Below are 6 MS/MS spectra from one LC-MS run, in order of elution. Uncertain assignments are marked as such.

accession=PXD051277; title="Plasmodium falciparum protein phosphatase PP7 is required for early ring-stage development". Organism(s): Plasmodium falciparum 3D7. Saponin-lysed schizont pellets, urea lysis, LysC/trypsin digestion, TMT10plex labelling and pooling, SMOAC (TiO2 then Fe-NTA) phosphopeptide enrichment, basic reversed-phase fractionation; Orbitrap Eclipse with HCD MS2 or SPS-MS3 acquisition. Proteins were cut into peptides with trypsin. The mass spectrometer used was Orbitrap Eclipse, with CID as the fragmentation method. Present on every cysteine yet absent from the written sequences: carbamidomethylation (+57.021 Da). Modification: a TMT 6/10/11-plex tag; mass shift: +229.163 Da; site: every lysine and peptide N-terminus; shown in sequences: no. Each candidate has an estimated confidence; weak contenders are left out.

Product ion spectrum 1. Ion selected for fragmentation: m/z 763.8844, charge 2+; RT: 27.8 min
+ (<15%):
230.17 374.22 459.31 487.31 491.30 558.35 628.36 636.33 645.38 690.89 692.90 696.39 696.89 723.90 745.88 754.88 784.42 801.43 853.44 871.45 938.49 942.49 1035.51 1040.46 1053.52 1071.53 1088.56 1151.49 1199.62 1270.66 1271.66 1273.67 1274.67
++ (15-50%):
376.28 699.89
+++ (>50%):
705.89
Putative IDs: {"GSIASS[Phospho]SHDK": "65%", "GSIASSS[Phospho]HDK": "35%"}
The doubt is over which residue is modified.
Protein match: CCAAT-box DNA binding protein subunit B (PF3D7_0618000, C6KT20)
Identified fragments for the first candidate: y1 = 376.28; y2 = 491.30; y3 = 628.36; y7 = 1040.46; b2 = 374.22; b3 = 487.31; b4 = 558.35; b5 = 645.38; b9 = 1151.49; y5-H3PO4 = 784.42; y6-H3PO4 = 871.45; y7-H3PO4 = 942.49; b7-H3PO4 = 801.43; b8-H3PO4 = 938.49; b9-H3PO4 = 1053.52; a3 = 459.31; precursor-H2O++ = 754.88; intact tag = 230.17

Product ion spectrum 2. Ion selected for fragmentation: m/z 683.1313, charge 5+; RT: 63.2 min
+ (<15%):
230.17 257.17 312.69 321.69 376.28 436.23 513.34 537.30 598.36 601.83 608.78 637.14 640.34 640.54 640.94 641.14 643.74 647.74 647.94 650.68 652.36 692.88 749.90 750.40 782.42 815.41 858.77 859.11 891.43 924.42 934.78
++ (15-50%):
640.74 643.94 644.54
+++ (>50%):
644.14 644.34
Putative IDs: {"KQNEDEIS[Phospho]NYENKT[Phospho]NDEHK": "80%", "KQNEDEIS[Phospho]NY[Phospho]ENKTNDEHK": "10%"}
The doubt is over which residue is modified.
Protein match: peptidylprolyl isomerase (PF3D7_0812500, Q8IAW1)
Identified fragments for the first candidate: y1 = 376.28; y2 = 513.34; y2++ = 257.17; y3++ = 321.69; y5++ = 436.23; b5++ = 537.30; b6++ = 601.83; y3-H2O++ = 312.69; b8-H3PO4++ = 692.88; b9-H3PO4++ = 749.90; intact tag = 230.17; b9-H3PO4++ 13C = 750.40

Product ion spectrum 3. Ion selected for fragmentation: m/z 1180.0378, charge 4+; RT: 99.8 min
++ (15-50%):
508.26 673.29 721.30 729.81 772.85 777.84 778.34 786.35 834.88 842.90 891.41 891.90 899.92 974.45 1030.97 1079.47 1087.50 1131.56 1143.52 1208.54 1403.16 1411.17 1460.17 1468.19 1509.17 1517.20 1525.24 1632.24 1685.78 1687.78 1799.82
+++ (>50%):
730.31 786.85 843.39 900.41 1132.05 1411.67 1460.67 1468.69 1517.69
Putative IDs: {"YDNHNNNENNLINPYNLEQNNQTFNQHIS[Phospho]NEYEK": "50%", "YDNHNNNENNLINPYNLEQNNQTFNQHISNEY[Phospho]EK": "5%"}
The doubt is over which residue is modified.
Identified fragments for the first candidate: y14++ = 1030.97; y21++ = 1460.17; y22++ = 1517.20; b2 = 508.26; b10++ = 729.81; b11++ = 786.35; b12++ = 842.90; b13++ = 899.92; y15-NH3++ = 1079.47; y21-H3PO4++ = 1411.17; y22-H3PO4++ = 1468.19; y27-H2O++ = 1799.82; b10-NH3++ = 721.30; b11-NH3++ = 777.84; b13-NH3++ = 891.41; b11-NH3++ 13C = 778.34; b12++ 13C = 843.39; b13-NH3++ 13C = 891.90; y21++ 13C = 1460.67; y22++ 13C = 1517.69

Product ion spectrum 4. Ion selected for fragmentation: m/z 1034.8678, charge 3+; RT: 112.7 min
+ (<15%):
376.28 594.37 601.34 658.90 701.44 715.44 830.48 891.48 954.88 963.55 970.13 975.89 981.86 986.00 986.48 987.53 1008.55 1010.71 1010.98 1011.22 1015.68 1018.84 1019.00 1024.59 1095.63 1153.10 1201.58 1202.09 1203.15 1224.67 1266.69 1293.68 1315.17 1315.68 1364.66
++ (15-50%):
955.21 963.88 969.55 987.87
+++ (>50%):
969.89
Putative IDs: {"IEEPNLVAES[Phospho]TT[Phospho]IEKEPIDK": "50%", "IEEPNLVAES[Phospho]T[Phospho]TIEKEPIDK": "35%", "IEEPNLVAEST[Phospho]T[Phospho]IEKEPIDK": "10%"}
The doubt is over which residue is modified.
Protein match: Uncharacterized protein (PF3D7_1026600, Q8IJD6)
Identified fragments for the first candidate: y1 = 376.28; y4 = 701.44; y5 = 830.48; y6++ = 594.37; y7++ = 658.90; y8++ = 715.44; b3 = 601.34; b7 = 1024.59; b8 = 1095.63; b9 = 1224.67; b16++ = 1201.58; b10-H3PO4 = 1293.68; b19-H3PO4++ = 1315.17; b16++ 13C = 1202.09; b19-H3PO4++ 13C = 1315.68

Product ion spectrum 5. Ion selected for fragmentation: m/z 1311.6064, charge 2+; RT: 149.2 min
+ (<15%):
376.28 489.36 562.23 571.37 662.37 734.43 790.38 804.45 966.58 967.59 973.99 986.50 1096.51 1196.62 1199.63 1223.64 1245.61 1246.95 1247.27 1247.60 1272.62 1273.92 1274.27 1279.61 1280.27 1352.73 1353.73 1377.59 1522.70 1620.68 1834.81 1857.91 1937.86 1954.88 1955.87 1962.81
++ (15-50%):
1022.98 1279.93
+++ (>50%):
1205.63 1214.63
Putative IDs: {"IIDYS[Phospho]S[Phospho]SDEQEYSNILK": "30%", "IIDYS[Phospho]SS[Phospho]DEQEYSNILK": "30%", "IIDYSS[Phospho]S[Phospho]DEQEYSNILK": "25%"}
The doubt is over which residue is modified.
Protein match: WD repeat-containing protein 70, putative (PF3D7_1033500, Q8IJ73)
Identified fragments for the first candidate: y1 = 376.28; y2 = 489.36; y6 = 966.58; y9 = 1352.73; b3 = 571.37; b4 = 734.43; y6 13C = 967.59

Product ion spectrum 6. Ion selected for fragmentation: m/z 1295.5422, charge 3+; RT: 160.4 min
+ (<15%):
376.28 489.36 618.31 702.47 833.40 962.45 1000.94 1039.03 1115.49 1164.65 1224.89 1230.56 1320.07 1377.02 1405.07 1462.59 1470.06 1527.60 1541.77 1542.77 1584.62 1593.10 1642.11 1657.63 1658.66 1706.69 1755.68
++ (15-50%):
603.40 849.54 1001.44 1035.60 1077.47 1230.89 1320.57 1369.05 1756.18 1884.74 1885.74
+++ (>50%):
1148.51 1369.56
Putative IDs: {"CEVTNEDAPS[Phospho]DEDIS[Phospho]YEDDFEGEFVNLK": "80%", "CEVTNEDAPS[Phospho]DEDISY[Phospho]EDDFEGEFVNLK": "15%"}
The doubt is over which residue is modified.
Protein match: protein-serine/threonine phosphatase (PF3D7_1012700, Q8IJR8)
Identified fragments for the first candidate: y1 = 376.28; y2 = 489.36; y3 = 603.40; y4 = 702.47; y5 = 849.54; y7 = 1035.60; y8 = 1164.65; y11 = 1541.77; y14++ = 1000.94; y20++ = 1369.05; b3 = 618.31; b5 = 833.40; b6 = 962.45; b7 = 1077.47; b8 = 1148.51; b14 = 1884.74; y20-H3PO4++ = 1320.07; y14++ 13C = 1001.44; y20-H3PO4++ 13C = 1320.57; y20++ 13C = 1369.56; y11 13C = 1542.77; b14 13C = 1885.74